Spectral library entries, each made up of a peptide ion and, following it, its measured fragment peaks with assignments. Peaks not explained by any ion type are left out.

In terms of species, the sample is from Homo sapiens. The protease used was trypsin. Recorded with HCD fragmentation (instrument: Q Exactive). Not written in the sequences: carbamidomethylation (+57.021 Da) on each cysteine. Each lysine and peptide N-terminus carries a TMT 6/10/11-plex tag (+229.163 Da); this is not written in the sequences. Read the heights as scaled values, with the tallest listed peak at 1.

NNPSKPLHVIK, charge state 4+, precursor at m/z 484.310
110.072 / 1.00 <imm. H>;
209.140 / 0.05 <HV-CO internal>;
230.171 / 0.79 <intact tag>;
237.135 / 0.03 <HV internal>;
344.213 / 0.14 <b1+>;
359.250 / 0.02 <y1-NH3+>;
363.248 / 0.03 <y4++>;
376.276 / 0.60 <y1+>;
458.256 / 0.30 <b2+>;
489.361 / 0.69 <y2+>;
491.790 / 0.09 <b5-NH3++>;
500.304 / 0.95 <b5++>;
548.828 / 0.09 <b6++>;
588.430 / 0.35 <y3+>;
605.373 / 0.49 <b7++>;
673.899 / 0.08 <b8++>;
725.487 / 0.08 <y4+>
Reliability: 0.99

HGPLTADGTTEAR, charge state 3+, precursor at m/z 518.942
110.072 / 0.09 <imm. H>;
112.087 / 0.06 <imm. R-NH3>;
145.097 / 0.07 <TA-CO internal>;
155.082 / 0.06 <GP internal>;
158.093 / 0.12 <y1-NH3+>;
173.093 / 0.02 <TA internal>;
175.119 / 0.39 <y1+>;
184.119 / 0.13 <b1++>;
212.629 / 0.16 <b2++>;
229.130 / 0.06 <y2-NH3+>;
230.171 / 0.40 <intact tag>;
231.097 / 0.02 <TE internal>;
246.157 / 0.25 <y2+>;
261.156 / 0.18 <b3++>;
317.697 / 0.05 <b4++>;
339.236 / 0.05 <a1+>;
359.216 / 0.20 <b5-H2O++>;
367.230 / 0.20 <b1+>;
396.253 / 0.02 <a2+>;
424.252 / 1.00 <b2+>;
476.247 / 0.10 <y4+>;
577.299 / 0.02 <y5+>;
606.391 / 0.09 <a4+>;
616.305 / 0.02 <y6-H2O+>;
634.392 / 0.04 <b4+>;
731.329 / 0.03 <y7-H2O+>;
749.343 / 0.21 <y7+>;
802.365 / 0.03 <y8-H2O+>;
820.378 / 0.10 <y8+>;
921.421 / 0.08 <y9+>
Reliability: 0.99

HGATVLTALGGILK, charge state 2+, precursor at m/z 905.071
230.170 / 1.00 <intact tag>;
339.234 / 0.14 <a1+>;
367.229 / 0.32 <b1+>;
376.275 / 0.51 <y1+>;
424.251 / 0.14 <b2+>;
446.266 / 0.05 <b7-H2O++>;
467.292 / 0.06 <a3+>;
481.785 / 0.04 <b8-H2O++>;
489.359 / 0.33 <y2+>;
495.288 / 0.21 <b3+>;
568.343 / 0.05 <a4+>;
578.323 / 0.08 <b4-H2O+>;
596.335 / 0.26 <b4+>;
602.443 / 0.08 <y3+>;
659.463 / 0.10 <y4+>;
667.409 / 0.10 <a5+>;
677.394 / 0.08 <b5-H2O+>;
695.403 / 0.27 <b5+>;
716.486 / 0.28 <y5+>;
780.491 / 0.03 <a6+>;
808.486 / 0.22 <b6+>;
829.570 / 0.18 <y6+>;
891.524 / 0.09 <b7-H2O+>;
896.064 / 0.07 <precursor-H2O++>;
900.611 / 0.15 <y7+>;
909.536 / 0.12 <b7+>;
962.563 / 0.09 <b8-H2O+>;
980.573 / 0.12 <b8+>;
1001.655 / 0.20 <y8+>;
1093.660 / 0.09 <b9+>;
1114.740 / 0.16 <y9+>;
1150.674 / 0.04 <b10+>;
1207.697 / 0.10 <b11+>;
1213.803 / 0.09 <y10+>;
1314.858 / 0.05 <y11+>;
1320.782 / 0.08 <b12+>;
1385.879 / 0.04 <y12+>;
1442.911 / 0.15 <y13+>
Reliability: 0.99

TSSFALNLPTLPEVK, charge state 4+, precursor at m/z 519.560
102.055 / 0.27 <imm. E>;
120.081 / 0.38 <imm. F>;
171.113 / 0.05 <PT-CO internal>;
181.097 / 0.37 <PT-H2O internal>;
199.108 / 0.33 <PT internal>;
200.140 / 0.05 <LN-CO internal>;
211.145 / 0.05 <LP internal>;
227.103 / 0.17 <PE internal>;
228.135 / 0.17 <LN internal>;
230.171 / 0.42 <intact tag>;
294.181 / 0.15 <y3-NH3++>;
351.225 / 0.16 <y4++>;
376.277 / 1.00 <y1+>;
475.344 / 0.46 <y2+>;
487.274 / 0.05 <b3-H2O+>;
505.283 / 0.31 <b3+>;
604.387 / 0.25 <y3+>;
624.356 / 0.17 <a4+>;
634.337 / 0.04 <b4-H2O+>;
652.354 / 0.46 <b4+>;
695.395 / 0.06 <a5+>;
701.442 / 0.79 <y4+>;
723.389 / 0.67 <b5+>;
950.526 / 0.29 <b7+>
Reliability: 0.99

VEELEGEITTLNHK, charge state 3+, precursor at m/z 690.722
102.056 / 0.41 <imm. E>;
110.072 / 0.63 <imm. H>;
187.072 / 0.15 <EG internal>;
197.129 / 0.10 <IT-H2O internal>;
215.140 / 0.09 <IT internal>;
230.171 / 0.71 <intact tag>;
257.171 / 0.12 <y2++>;
314.194 / 0.07 <y3++>;
329.240 / 0.09 <b1+>;
376.277 / 1.00 <y1+>;
458.283 / 0.14 <b2+>;
513.338 / 0.33 <y2+>;
587.327 / 0.27 <b3+>;
610.357 / 0.10 <y3-NH3+>;
627.380 / 0.29 <y3+>;
700.412 / 0.28 <b4+>;
740.473 / 0.12 <y4+>;
829.453 / 0.33 <b5+>;
841.517 / 0.12 <y5+>;
886.474 / 0.40 <b6+>;
942.565 / 0.12 <y6+>;
987.524 / 0.16 <a7+>;
1015.517 / 0.72 <b7+>;
1128.603 / 0.12 <b8+>
Reliability: 0.99